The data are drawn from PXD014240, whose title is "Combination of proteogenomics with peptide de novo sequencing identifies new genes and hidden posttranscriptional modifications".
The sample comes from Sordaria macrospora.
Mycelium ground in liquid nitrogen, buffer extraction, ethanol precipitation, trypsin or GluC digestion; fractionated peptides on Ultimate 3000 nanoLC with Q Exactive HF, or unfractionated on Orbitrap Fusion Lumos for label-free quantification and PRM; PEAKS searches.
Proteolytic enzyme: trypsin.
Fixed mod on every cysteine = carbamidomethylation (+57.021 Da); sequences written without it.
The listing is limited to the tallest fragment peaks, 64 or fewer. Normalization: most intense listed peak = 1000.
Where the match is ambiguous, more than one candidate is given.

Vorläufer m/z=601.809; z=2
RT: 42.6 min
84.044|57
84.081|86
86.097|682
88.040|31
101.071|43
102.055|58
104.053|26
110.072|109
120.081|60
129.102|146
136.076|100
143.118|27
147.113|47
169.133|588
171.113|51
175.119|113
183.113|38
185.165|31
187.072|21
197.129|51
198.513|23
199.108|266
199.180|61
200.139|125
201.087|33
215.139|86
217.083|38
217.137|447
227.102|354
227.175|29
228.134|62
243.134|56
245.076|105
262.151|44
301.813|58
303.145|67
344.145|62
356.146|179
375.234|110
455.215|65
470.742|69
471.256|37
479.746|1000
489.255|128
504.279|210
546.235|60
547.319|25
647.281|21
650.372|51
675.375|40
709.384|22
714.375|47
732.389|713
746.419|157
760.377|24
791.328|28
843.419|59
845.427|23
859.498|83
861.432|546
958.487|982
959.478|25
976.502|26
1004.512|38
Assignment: LMPEEVELSR
Match confidence: 99%
Mods: none
Cleavages seen: 7 of 9
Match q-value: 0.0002
Fragment assignments:
84.044	E-H2O immonium
86.097	L/I immonium
102.055	E immonium
104.053	M immonium
175.119	y1
199.108	int PE-CO
215.139	int EL-CO
217.137	a2
227.102	int PE
243.134	int EL
262.151	y2
356.146	int PEE
375.234	y3
455.215	int PEEV
470.742	y8-H2O++
479.746	y8++
504.279	y4
714.375	y6-H2O
732.389	y6
843.419	y7-H2O
861.432	y7
958.487	y8